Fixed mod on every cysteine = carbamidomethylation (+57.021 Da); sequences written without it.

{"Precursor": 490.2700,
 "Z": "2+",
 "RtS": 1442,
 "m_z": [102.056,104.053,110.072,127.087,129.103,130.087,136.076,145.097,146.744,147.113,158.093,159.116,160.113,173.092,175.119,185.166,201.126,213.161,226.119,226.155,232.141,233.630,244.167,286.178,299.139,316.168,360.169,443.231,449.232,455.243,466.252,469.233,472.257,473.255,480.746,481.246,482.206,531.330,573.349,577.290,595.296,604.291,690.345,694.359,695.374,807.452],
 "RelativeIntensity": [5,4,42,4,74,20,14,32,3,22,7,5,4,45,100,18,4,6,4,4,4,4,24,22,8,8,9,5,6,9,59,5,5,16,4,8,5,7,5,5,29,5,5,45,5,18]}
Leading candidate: TALVEPHGR - 0.99
Mods: none
Monoisotopic mass: 978.5247 Da
Matched intensity: 59%
Organism: Homo sapiens
Cleavage: one end was not made by the enzyme
Stretches of unproven order: T1-A2, P6-H7
Labelled peaks: 102.06 immonium E, 110.07 immonium H, 145.10 a2, 158.09 y1-17, 173.09 b2, 175.12 y1, 185.17 internal LV-28, 213.16 internal LV, 232.14 y2, 233.63 y4^2, 286.18 b3, 466.25 y4, 577.29 y5-18, 595.30 y5, 694.36 y6, 807.45 y7

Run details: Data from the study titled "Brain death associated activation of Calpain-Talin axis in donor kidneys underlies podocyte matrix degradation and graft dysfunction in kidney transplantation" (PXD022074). Origin (species): Homo sapiens. Sample details: run type: fraction series; material: kidney cortex biopsy, pooled; fraction: gel slice 16. The protease here was trypsin. The instrument in this experiment was Q Exactive HF.